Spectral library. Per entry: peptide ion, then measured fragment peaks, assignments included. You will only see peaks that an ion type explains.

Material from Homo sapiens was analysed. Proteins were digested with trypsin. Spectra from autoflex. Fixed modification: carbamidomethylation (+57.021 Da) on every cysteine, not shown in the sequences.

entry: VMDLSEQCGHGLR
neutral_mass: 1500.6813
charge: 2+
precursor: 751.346
mz_array: [288.1992, 316.1481, 345.2236, 346.1378, 482.2800, 522.2377, 528.2433, 539.3035, 578.7797, 636.2905, 699.3403, 701.8126, 742.3517, 742.8444, 827.4011, 945.3715, 956.4307, 963.3849, 1025.4528, 1043.4688]
intensity_array: [8, 17, 20, 42, 16, 25, 9, 41, 11, 37, 48, 88, 23, 10, 26, 9, 44, 12, 21, 100]
label: ["y2", "internal-DLS", "y3", "b3", "y4", "y9++", "b5-H2O", "y5", "y10++", "y11++", "y6", "y12++", "parent-H2O++", "parent-NH3++", "y7", "b8-H2O", "y8", "b8", "y9-H2O", "y9"]
Posterior probability: 99%

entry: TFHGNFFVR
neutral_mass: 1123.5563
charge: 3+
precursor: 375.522
mz_array: [274.1833, 421.2604, 443.2048, 568.3290, 682.3646, 739.3864]
intensity_array: [100, 13, 14, 21, 48, 46]
label: ["y2", "y3", "b4", "y4", "y5", "y6"]
Posterior probability: 98%

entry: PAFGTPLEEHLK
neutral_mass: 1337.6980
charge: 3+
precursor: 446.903
mz_array: [263.6526, 316.1593, 345.1909, 373.1845, 378.1388, 380.1896, 396.1530, 397.2531, 433.2410, 456.2212, 474.2335, 503.2725, 509.2297, 526.2958, 571.2777, 637.3375, 655.3403, 750.4144, 768.4198, 865.4760, 1023.5511]
intensity_array: [14, 14, 12, 47, 14, 26, 29, 57, 16, 73, 100, 11, 20, 37, 12, 11, 72, 20, 97, 65, 12]
label: ["y4++", "b3", "a4", "b4", "internal-EEH-H2O", "internal-EHL", "internal-EEH", "y3", "y7++", "b5-H2O", "b5", "y9-H2O++", "internal-LEEH", "y4", "b6", "y5-H2O", "y5", "y6-H2O", "y6", "y7", "y9"]
Posterior probability: 99%